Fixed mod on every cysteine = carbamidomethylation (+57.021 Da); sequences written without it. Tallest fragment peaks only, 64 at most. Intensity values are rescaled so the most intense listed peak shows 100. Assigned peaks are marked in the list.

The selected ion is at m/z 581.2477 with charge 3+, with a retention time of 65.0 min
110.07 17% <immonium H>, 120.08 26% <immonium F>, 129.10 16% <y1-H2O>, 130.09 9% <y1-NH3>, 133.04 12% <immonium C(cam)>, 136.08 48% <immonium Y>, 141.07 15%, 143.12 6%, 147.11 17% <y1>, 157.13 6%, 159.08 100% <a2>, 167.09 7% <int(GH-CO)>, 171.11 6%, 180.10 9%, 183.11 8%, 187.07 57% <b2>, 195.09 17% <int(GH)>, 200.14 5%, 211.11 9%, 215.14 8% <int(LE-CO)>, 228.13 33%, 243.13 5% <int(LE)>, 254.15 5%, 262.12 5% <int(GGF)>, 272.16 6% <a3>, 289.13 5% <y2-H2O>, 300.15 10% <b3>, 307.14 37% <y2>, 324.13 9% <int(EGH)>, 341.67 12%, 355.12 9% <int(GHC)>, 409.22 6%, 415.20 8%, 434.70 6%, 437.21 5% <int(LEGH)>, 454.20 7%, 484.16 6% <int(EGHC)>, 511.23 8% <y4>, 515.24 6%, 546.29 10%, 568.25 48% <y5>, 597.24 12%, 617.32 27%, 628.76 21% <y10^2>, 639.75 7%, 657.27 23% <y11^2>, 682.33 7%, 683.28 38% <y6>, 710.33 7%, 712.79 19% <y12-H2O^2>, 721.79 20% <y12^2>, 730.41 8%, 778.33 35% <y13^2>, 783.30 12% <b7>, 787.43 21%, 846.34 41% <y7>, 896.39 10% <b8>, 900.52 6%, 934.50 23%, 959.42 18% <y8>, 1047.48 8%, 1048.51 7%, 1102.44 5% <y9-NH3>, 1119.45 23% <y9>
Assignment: DALEGHCIYDGGFCK, 0.99
PTMs: only the fixed ones
Calculated mass: 1740.7236 Da
Precursor mass error: -1.3 ppm
Backbone bonds with an ion: 12 of 14
Observed mass: 1740.721 Da
Order taken from the database: D1-A2, G12-F13
Probably mixed in: LNFGLAAEQAK (2+), giving b2 228.13; y5 546.29; y6 617.32; y7 730.41; y8 787.43; y9 934.50

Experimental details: The sample was prepared from Marchantia polymorpha. Digested with trypsin. The spectra come from Q Exactive Plus, and fragmentation was by HCD.